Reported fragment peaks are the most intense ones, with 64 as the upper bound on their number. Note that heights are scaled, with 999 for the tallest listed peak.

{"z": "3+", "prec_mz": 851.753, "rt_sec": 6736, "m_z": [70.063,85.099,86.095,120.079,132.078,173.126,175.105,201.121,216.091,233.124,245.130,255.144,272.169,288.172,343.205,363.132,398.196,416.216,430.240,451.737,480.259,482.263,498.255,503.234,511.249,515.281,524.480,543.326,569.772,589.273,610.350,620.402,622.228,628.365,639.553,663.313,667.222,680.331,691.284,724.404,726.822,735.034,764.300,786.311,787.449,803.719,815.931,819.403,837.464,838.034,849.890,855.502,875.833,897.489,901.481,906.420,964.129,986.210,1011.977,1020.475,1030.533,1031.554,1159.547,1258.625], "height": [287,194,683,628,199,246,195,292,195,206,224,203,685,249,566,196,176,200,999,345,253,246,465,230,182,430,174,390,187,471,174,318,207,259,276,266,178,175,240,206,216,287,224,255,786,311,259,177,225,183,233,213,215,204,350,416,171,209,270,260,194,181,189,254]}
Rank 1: SLSQVLNLMDQFM[+15.9949]ENPFLSAPR
Match confidence: 55%
Could also be: SLSQVLNLM[+15.9949]DQFMENPFLSAPR (45%)
Protein match: SHSP domain-containing protein (L484_001270, W9T1J8); Protein positions: 88-109; Measured neutral mass: 2552.237 Da
Assigned peaks for the first candidate:
imm P	70.063
imm L/I	86.095
imm F	120.079
a2	173.126
b2	201.121
internal-LM	245.130
y2-NH3	255.144
y2	272.169
y3	343.205
b4-H2O	398.196
b4	416.216
y4	430.240
b5-NH3	498.255
b5	515.281
y5	543.326
b6-H2O	610.350
b6	628.365
b7-H2O	724.404
y7	787.449
y14²⁺	849.890
b8	855.502
y8	901.481
y15²⁺	906.420
y9	1030.533
y10-H2O	1159.547

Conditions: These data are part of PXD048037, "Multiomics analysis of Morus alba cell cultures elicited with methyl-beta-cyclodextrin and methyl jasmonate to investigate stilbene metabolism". Sample organism: Morus alba. Proteins were cut into peptides with trypsin. Instrument and fragmentation method: 6550 iFunnel Q-TOF LC/MS, CID.